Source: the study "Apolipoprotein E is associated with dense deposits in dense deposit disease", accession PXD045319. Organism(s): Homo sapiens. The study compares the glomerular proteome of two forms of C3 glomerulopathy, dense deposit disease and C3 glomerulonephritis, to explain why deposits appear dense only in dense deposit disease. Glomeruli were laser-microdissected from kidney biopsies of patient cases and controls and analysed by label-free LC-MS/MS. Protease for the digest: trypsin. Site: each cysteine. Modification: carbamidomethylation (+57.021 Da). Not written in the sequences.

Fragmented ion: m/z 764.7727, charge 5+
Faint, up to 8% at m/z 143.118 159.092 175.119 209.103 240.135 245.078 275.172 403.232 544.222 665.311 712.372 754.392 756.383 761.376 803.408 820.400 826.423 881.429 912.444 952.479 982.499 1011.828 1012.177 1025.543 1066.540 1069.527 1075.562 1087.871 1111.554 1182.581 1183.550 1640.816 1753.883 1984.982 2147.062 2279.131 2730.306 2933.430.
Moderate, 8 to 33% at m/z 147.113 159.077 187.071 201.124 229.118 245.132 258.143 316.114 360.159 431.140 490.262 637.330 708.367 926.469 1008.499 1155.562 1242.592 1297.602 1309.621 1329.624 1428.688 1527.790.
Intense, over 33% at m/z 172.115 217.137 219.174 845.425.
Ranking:
  MLDAEDIVNTARPDEK[+14.0157]AIMTYVSSFYHAFSGAQK, 60%
  MLDAEDIVNTARPDE[+14.0157]KAIMTYVSSFYHAFSGAQK, 5%
  another sequence or form, 35%
Too few site-determining ions to place the modification firmly.
Ion assignments, assuming the first: 147.113 -> y1, 159.077 -> internal-DA-CO, 187.071 -> internal-DA, 201.124 -> internal-LD-CO, 209.103 -> internal-HA, 217.137 -> a2, 229.118 -> internal-LD, 245.078 -> internal-ED, 245.132 -> b2, 258.143 -> y2-NH3, 275.172 -> y2, 316.114 -> internal-DAE, 360.159 -> b3, 403.232 -> y4, 431.140 -> internal-DAED, 490.262 -> y5, 637.330 -> y6, 665.311 -> y12^2+, 708.367 -> y7, 761.376 -> precursor-NH3^5+, 845.425 -> y8, 1008.499 -> y9, 1066.540 -> y19-H2O^2+, 1155.562 -> y10, 1242.592 -> y11, 1428.688 -> y13, 2279.131 -> y20, 2933.430 -> y26